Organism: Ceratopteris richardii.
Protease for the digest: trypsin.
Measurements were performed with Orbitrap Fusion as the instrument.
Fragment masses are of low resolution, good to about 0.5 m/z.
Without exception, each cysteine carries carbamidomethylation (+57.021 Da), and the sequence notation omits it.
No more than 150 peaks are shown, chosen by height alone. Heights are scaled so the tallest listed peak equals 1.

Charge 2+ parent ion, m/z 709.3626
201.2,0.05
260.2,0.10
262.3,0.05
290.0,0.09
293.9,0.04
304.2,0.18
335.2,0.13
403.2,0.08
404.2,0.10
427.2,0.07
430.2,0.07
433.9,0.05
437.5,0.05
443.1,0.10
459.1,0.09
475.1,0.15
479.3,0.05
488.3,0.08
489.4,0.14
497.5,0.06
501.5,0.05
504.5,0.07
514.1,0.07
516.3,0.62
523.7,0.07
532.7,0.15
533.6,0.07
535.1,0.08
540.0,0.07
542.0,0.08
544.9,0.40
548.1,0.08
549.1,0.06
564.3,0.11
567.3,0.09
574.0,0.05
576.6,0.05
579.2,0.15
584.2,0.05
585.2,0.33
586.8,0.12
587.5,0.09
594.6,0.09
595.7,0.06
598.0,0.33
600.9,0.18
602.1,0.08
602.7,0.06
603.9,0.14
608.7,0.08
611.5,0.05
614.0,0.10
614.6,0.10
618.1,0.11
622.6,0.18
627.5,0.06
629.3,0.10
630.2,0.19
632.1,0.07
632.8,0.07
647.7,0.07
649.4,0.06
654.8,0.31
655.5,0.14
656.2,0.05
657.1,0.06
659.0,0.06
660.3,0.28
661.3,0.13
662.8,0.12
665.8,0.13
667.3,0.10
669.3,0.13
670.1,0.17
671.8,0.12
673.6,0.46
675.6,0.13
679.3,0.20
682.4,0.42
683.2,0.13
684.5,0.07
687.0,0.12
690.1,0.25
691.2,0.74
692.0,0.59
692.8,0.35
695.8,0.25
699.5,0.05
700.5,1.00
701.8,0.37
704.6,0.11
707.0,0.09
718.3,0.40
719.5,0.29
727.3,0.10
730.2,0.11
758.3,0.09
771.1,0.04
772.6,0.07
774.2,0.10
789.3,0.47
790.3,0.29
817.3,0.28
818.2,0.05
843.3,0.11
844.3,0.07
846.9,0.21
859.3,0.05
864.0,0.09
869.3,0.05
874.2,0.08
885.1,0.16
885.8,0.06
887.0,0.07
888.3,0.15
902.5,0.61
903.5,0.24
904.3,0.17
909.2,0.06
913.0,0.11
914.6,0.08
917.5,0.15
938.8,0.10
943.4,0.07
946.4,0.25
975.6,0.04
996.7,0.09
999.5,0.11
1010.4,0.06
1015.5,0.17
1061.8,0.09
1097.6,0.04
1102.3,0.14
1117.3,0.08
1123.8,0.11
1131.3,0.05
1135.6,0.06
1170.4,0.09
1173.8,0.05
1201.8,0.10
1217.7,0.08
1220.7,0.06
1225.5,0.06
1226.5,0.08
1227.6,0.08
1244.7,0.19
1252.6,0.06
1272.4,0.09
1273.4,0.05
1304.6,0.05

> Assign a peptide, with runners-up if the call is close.
ISSDILEEQVER
Certainty: 99%

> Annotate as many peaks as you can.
[(304.2, "y2"), (660.3, "y5"), (789.3, "y6"), (902.5, "y7"), (1217.7, "y10"), (1304.6, "y11"), (201.2, "b2"), (516.3, "b5"), (629.3, "b6"), (758.3, "b7"), (611.5, "b6-H2O"), (1097.6, "b10-NH3"), (1225.5, "b11-H2O"), (1226.5, "b11-NH3"), (260.2, "a3"), (488.3, "a5"), (403.2, "y3 or b4"), (1015.5, "y8 or b9"), (700.5, "parent-H2O 2+"), (661.3, "y5 iso1"), (790.3, "y6 iso1"), (903.5, "y7 iso1")]

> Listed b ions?
b2, b5, b6 and b7.